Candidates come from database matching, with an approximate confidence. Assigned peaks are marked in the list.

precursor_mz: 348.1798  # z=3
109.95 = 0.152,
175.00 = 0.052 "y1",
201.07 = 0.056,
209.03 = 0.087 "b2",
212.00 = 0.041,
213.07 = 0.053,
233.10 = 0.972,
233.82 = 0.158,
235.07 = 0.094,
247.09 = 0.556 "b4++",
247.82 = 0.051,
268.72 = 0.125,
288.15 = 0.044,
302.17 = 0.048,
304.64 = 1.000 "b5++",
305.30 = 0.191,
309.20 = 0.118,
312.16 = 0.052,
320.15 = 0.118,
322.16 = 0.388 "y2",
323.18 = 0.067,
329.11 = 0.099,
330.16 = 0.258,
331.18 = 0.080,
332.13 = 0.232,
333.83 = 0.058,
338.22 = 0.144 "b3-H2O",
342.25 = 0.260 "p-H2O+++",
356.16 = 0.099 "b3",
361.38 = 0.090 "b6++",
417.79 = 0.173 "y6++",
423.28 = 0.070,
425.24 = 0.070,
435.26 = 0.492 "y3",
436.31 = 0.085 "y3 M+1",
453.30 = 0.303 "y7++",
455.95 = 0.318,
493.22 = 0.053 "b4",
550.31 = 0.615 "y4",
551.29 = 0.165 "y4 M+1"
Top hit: HAFHDIFR
Confidence: 99%
Theoretical neutral mass: 1041.5144 Da
Precursor mass error: +3.0 ppm
Intensity explained: 56%
Bonds covered: 7 of 7
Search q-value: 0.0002
From protein: Phosphoribulokinase (BAE27_08340, A0A1E7YM60)
Position in protein: 23-30
Taxon: Acidithiobacillus caldus
Observed mass: 1041.518 Da

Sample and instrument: The sample is from Acidithiobacillus caldus. Sample details: strain: DSM 8584; genome: GCF_000175575.2; setting: axenic continuous culture, 38 °C; medium: Mackintosh basal salt medium with 5 mM potassium tetrathionate, pH 2.0. Proteins were subjected to digestion with trypsin. The measurements used LTQ Orbitrap Elite as the mass spectrometer and CID for fragmentation. Fragment masses are of low resolution, good to about 0.5 m/z.